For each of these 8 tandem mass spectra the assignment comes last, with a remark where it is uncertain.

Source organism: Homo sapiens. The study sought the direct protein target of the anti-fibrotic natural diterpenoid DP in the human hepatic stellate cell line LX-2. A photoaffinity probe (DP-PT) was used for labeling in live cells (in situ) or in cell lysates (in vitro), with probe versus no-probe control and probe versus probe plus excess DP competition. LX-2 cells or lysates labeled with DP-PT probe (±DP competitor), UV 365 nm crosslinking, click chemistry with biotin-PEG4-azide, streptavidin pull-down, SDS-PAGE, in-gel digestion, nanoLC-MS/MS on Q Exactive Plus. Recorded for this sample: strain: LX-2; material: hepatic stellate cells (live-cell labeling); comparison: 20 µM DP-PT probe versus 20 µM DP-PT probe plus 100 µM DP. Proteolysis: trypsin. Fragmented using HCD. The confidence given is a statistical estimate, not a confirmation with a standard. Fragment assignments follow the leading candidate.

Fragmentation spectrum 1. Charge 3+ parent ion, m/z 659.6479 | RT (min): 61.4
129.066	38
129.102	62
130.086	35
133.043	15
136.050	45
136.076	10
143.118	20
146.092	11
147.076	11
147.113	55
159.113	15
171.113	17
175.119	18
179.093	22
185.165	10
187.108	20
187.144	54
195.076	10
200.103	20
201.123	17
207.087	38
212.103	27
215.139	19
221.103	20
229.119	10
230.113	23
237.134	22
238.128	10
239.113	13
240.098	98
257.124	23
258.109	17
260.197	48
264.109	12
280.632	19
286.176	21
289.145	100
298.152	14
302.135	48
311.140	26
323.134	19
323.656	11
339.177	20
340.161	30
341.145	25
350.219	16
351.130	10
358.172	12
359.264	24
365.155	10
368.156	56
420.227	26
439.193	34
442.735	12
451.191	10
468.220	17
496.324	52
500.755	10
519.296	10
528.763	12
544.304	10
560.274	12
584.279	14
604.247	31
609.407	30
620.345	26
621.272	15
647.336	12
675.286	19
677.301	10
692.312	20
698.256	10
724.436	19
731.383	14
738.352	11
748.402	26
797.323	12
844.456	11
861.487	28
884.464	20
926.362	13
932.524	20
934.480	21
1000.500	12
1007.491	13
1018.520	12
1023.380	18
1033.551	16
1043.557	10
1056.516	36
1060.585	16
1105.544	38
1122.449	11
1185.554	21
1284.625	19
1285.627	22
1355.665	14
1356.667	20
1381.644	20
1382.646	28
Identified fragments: no ion series assigned
Match: no peptide assigned

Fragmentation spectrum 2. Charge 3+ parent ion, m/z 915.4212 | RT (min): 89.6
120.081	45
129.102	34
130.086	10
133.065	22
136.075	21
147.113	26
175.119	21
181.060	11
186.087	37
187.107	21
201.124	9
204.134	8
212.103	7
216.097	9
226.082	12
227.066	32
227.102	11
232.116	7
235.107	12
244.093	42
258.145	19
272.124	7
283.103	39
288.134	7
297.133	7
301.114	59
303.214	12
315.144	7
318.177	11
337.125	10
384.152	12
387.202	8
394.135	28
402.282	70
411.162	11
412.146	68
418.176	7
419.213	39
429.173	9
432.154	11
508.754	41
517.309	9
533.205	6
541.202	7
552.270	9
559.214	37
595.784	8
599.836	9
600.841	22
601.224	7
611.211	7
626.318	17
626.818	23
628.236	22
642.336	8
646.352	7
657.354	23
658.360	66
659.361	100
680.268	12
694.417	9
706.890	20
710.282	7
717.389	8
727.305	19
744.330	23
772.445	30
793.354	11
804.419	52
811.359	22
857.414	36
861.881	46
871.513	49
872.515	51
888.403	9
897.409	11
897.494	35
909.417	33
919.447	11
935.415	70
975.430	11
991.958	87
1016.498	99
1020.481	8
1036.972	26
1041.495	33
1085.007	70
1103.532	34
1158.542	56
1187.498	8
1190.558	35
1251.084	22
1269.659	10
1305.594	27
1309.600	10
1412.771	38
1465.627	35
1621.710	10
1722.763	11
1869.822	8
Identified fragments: 147.113 = y1 | 303.214 = y2 | 402.282 = y3 | 517.309 = y4 | 646.352 = y5 | 717.389 = y6 | 804.419 = y7 | 919.447 = y8 | 1016.498 = y9 | 508.754 = y9^2 | 1103.532 = y10 | 552.270 = y10^2 | 1190.558 = y11 | 595.784 = y11^2 | 1305.594 = y12 | 1465.627 = y13 | 1621.710 = y14 | 811.359 = y14^2 | 1722.763 = y15 | 861.881 = y15^2 | 1869.822 = y16 | 935.415 = y16^2 | 991.958 = y17^2 | 1041.495 = y18^2 | 1085.007 = y19^2 | 1158.542 = y20^2 | 1251.084 = y22^2 | 244.093 = b2 | 301.114 = b3 | 429.173 = b4 | 129.102 = y1-H2O | 130.086 = y1-NH3 | 226.082 = b2-H2O | 227.066 = b2-NH3 | 283.103 = b3-H2O | 411.162 = b4-H2O | 412.146 = b4-NH3 | 559.214 = b5-NH3 | 744.330 = b7-H2O | 857.414 = b8-H2O | 216.097 = a2 | 909.417 = precursor-H2O^3 | 186.087 = int. GQ | 187.107 = int. SV | 235.107 = int. FS | 258.145 = int. TK(+27.99) | 272.124 = int. SSP | 418.176 = int. TK(+27.99)C(+57.02) | 432.154 = int. K(+27.99)C(+57.02)D | 533.205 = int. TK(+27.99)C(+57.02)D | 120.081 = imm(F)
Match: QDGQFSVLFTK(+27.99)C(+57.02)DSSPDSAEDVRK (0.90)
Bond coverage: 22 of 23

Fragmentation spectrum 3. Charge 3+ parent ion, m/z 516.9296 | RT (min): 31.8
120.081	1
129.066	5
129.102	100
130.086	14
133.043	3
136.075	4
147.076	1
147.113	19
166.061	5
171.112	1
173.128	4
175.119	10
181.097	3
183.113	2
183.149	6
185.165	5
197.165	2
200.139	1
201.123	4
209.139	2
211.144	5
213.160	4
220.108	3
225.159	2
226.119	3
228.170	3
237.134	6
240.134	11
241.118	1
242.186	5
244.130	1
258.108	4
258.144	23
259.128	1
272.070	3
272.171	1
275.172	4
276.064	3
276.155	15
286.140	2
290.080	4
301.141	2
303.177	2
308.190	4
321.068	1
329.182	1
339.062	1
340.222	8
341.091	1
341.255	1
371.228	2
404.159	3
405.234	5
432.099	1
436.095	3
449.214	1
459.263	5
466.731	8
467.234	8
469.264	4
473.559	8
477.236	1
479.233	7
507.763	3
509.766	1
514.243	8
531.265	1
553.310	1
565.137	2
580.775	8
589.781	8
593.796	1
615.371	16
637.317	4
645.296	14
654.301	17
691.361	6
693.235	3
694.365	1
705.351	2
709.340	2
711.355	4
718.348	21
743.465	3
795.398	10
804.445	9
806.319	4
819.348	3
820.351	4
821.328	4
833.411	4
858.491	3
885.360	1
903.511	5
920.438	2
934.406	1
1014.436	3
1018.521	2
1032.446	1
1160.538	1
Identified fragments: 147.113 = y1 | 276.155 = y2 | 615.371 = y5 | 308.190 = y5^2 | 743.465 = y6 | 858.491 = y7 | 1018.521 = y8 | 509.766 = y8^2 | 589.781 = y9^2 | 654.301 = y10^2 | 718.348 = y11^2 | 479.233 = y11^3 | 242.186 = b2 | 371.228 = b3 | 806.319 = b6 | 934.406 = b7 | 1160.538 = b9 | 580.775 = b9^2 | 637.317 = b10^2 | 129.102 = y1-H2O | 130.086 = y1-NH3 | 258.144 = y2-H2O | 259.128 = y2-NH3 | 645.296 = y10-H2O^2 | 709.340 = y11-H2O^2 | 225.159 = b2-NH3 | 340.222 = int. P(+15.99)LL | 404.159 = int. C(+57.02)DK | 436.095 = int. C(+57.02)C(+57.02)D | 469.264 = int. P(+15.99)LLE | 565.137 = int. EC(+57.02)C(+57.02)D | 133.043 = imm(C(cam))
Match: LKEC(+57.02)C(+57.02)DKP(+15.99)LLEK (0.70)

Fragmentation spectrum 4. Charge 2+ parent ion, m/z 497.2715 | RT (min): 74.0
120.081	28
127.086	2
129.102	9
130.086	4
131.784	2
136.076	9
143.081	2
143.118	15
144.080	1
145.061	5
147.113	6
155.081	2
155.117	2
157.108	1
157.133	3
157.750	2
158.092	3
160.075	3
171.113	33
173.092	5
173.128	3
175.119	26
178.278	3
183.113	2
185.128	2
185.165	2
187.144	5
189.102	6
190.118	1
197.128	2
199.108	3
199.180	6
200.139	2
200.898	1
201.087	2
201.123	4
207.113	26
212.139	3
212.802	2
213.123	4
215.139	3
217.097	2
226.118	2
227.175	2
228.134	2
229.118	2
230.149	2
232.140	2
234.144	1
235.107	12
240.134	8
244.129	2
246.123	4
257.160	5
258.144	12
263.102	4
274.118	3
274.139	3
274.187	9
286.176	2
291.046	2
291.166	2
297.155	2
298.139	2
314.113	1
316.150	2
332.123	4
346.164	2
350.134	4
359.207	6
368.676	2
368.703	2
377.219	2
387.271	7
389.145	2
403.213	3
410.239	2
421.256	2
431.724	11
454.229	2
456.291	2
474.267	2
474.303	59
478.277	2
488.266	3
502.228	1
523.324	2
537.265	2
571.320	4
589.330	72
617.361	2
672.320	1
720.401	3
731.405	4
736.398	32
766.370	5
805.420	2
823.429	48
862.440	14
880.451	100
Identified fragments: 175.119 = y1 | 274.187 = y2 | 387.271 = y3 | 474.303 = y4 | 589.330 = y5 | 736.398 = y6 | 368.703 = y6^2 | 823.429 = y7 | 880.451 = y8 | 171.113 = b2 | 258.144 = b3 | 157.108 = y1-H2O | 158.092 = y1-NH3 | 257.160 = y2-NH3 | 456.291 = y4-H2O | 571.320 = y5-H2O | 805.420 = y7-H2O | 403.213 = y7-H2O^2 | 862.440 = y8-H2O | 431.724 = y8-H2O^2 | 240.134 = b3-H2O | 502.228 = b5-H2O | 143.118 = a2 | 230.149 = a3 | 488.266 = precursor-H2O^2 | 145.061 = int. GS | 173.128 = int. SI-CO | 183.113 = int. SI-H2O | 201.123 = int. SI | 207.113 = int. SF-CO | 217.097 = int. SF-H2O | 235.107 = int. SF | 263.102 = int. FD | 298.139 = int. DSI-H2O | 316.150 = int. DSI | 332.123 = int. SFD-H2O | 350.134 = int. SFD | 120.081 = imm(F)
Match: LGSFDSIVR (0.99)
Bond coverage: 8 of 8

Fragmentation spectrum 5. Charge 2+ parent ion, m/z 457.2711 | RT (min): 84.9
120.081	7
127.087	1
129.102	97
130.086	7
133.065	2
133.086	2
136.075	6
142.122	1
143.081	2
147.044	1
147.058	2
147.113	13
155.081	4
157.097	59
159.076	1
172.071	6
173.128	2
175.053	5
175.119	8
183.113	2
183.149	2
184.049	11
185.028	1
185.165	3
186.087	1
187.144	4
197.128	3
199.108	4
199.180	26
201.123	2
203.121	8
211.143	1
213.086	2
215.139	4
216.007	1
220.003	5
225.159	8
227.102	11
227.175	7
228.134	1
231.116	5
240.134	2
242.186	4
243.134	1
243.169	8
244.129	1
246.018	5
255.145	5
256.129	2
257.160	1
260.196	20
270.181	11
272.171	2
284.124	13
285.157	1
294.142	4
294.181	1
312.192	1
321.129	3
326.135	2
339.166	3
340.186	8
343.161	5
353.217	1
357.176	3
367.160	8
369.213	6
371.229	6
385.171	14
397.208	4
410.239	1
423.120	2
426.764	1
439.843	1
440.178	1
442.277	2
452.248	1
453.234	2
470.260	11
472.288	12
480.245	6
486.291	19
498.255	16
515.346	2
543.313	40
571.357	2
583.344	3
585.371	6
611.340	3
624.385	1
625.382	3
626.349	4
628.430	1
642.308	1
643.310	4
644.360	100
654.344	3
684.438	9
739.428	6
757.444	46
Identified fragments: 147.113 = y1 | 260.196 = y2 | 486.291 = y4 | 543.313 = y5 | 644.360 = y6 | 757.444 = y7 | 157.097 = b1 | 270.181 = b2 | 371.229 = b3 | 654.344 = b6 | 130.086 = y1-NH3 | 243.169 = y2-NH3 | 626.349 = y6-H2O | 739.428 = y7-H2O | 353.217 = b3-H2O | 410.239 = b4-H2O | 129.102 = a1 | 242.186 = a2 | 127.087 = int. GP-CO | 155.081 = int. GP | 159.076 = int. TG | 187.144 = int. IT-CO | 197.128 = int. IT-H2O | 199.108 = int. PE-CO | 215.139 = int. IT | 227.102 = int. PE | 243.134 = int. EI | 256.129 = int. TGP | 284.124 = int. GPE | 340.186 = int. PEI | 369.213 = int. ITGP | 385.171 = int. TGPE | 397.208 = int. GPEI
Match: (+43.01)-IITGPEIK (0.90)
Bond coverage: 6 of 7

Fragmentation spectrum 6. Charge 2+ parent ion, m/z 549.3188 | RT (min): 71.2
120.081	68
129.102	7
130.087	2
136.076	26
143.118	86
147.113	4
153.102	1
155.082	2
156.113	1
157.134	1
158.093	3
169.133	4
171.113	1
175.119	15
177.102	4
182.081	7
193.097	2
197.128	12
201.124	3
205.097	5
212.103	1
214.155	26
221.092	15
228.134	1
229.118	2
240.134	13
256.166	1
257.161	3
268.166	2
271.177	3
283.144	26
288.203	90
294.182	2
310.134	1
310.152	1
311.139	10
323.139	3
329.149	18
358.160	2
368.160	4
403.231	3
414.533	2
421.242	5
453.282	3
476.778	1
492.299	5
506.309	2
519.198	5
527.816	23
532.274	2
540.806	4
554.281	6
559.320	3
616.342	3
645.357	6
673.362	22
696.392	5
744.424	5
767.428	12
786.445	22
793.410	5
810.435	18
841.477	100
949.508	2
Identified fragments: 175.119 = y1 | 288.203 = y2 | 403.231 = y3 | 532.274 = y4 | 645.357 = y5 | 744.424 = y6 | 841.477 = y7 | 421.242 = y7^2 | 257.161 = b2 | 453.282 = b4 | 810.435 = b7 | 158.093 = y1-NH3 | 271.177 = y2-NH3 | 476.778 = y8-NH3^2 | 240.134 = b2-NH3 | 793.410 = b7-NH3 | 540.806 = precursor-NH3^2 | 358.160 = int. LED | 554.281 = int. PVLED
Match: (+57.02)-AKPVLEDLR (0.70)

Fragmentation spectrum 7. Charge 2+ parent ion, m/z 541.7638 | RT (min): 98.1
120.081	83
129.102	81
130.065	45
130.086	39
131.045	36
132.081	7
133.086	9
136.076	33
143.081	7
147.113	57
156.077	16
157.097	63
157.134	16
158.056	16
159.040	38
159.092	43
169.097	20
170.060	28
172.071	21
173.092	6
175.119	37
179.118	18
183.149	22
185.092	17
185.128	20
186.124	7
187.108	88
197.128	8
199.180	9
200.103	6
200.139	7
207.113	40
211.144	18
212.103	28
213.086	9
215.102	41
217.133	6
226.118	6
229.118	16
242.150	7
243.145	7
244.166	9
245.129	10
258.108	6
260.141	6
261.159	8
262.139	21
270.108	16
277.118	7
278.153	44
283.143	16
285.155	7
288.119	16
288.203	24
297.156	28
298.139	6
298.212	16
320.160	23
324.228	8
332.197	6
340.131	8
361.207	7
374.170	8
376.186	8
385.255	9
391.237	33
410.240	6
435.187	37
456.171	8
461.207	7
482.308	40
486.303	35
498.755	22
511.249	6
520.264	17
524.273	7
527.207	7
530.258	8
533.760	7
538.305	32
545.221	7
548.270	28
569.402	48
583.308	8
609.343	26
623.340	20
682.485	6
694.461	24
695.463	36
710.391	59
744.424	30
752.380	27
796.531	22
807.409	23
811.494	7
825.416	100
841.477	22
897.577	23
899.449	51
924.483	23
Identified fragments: 147.113 = y1 | 278.153 = y2 | 391.237 = y3 | 538.305 = y4 | 609.343 = y5 | 710.391 = y6 | 825.416 = y7 | 924.483 = y8 | 159.040 = b1 | 258.108 = b2 | 545.221 = b5 | 129.102 = y1-H2O | 130.086 = y1-NH3 | 260.141 = y2-H2O | 807.409 = y7-H2O | 456.171 = b4-H2O | 527.207 = b5-H2O | 131.045 = a1 | 270.108 = int. DTA-H2O | 288.119 = int. DTA | 320.160 = int. TAF | 332.197 = int. AFL | 435.187 = int. DTAF | 120.081 = imm(F)
Match: (+43.01)-DVDTAFLMK (0.90)
Bond coverage: 8 of 8

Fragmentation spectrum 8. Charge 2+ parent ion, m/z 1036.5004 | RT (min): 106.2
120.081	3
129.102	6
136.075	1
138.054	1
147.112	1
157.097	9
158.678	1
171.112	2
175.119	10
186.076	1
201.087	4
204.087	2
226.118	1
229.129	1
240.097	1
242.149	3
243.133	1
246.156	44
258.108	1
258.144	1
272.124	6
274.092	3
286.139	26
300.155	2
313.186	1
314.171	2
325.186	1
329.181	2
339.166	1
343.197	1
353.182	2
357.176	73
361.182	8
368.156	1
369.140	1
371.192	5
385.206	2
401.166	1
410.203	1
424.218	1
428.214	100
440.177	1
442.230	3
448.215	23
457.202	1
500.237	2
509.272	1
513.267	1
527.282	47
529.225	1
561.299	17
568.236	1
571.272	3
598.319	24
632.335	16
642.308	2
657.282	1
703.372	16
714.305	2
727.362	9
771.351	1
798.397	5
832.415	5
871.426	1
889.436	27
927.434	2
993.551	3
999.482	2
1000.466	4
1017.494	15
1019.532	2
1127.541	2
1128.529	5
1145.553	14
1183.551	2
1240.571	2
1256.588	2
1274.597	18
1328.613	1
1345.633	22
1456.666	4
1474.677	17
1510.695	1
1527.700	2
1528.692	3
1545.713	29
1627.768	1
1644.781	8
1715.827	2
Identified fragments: 175.119 = y1 | 246.156 = y2 | 361.182 = y3 | 448.215 = y4 | 561.299 = y5 | 632.335 = y6 | 703.372 = y7 | 832.415 = y8 | 889.436 = y9 | 1017.494 = y10 | 1145.553 = y11 | 1274.597 = y12 | 1345.633 = y13 | 1474.677 = y14 | 1545.713 = y15 | 1644.781 = y16 | 1715.827 = y17 | 157.097 = b1 | 286.139 = b2 | 357.176 = b3 | 428.214 = b4 | 527.282 = b5 | 598.319 = b6 | 727.362 = b7 | 798.397 = b8 | 927.434 = b9 | 1183.551 = b11 | 1240.571 = b12 | 229.129 = y2-NH3 | 871.426 = y9-H2O | 999.482 = y10-H2O | 1000.466 = y10-NH3 | 1127.541 = y11-H2O | 1128.529 = y11-NH3 | 1256.588 = y12-H2O | 1328.613 = y13-NH3 | 1456.666 = y14-H2O | 1527.700 = y15-H2O | 1528.692 = y15-NH3 | 1627.768 = y16-NH3 | 339.166 = b3-H2O | 410.203 = b4-H2O | 509.272 = b5-H2O | 129.102 = a1 | 258.144 = a2 | 329.181 = a3 | 171.112 = int. AV | 201.087 = int. EA | 240.097 = int. EQ-H2O | 242.149 = int. AAV | 258.108 = int. EQ | 272.124 = int. EAA | 300.155 = int. VAE | 313.186 = int. AAVA | 343.197 = int. AALS | 371.192 = int. EAAV | 385.206 = int. EAAL | 401.166 = int. AEAE | 457.202 = int. AEQQ
Match: (+43.01)-LEAAVAEAEQQGEAALSDAR (0.90)
Bond coverage: 19 of 19